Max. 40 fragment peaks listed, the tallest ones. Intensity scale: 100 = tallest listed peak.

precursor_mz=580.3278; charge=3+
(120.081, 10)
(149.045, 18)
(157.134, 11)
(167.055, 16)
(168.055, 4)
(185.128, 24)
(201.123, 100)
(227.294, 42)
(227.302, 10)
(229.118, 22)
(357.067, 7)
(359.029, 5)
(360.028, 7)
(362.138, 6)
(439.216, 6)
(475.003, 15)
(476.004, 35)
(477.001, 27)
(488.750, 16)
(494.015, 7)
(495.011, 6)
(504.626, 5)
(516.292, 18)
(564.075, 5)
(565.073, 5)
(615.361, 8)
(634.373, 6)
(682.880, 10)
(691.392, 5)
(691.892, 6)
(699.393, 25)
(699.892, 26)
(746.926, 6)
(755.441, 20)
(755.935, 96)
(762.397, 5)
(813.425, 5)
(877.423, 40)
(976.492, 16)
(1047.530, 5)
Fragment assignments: no assignments
ID: unassigned
Observed mass: 1737.962 Da

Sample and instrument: Sample from Homo sapiens. Digestion protease: trypsin. How were the spectra acquired? On Orbitrap Exploris 480, using HCD.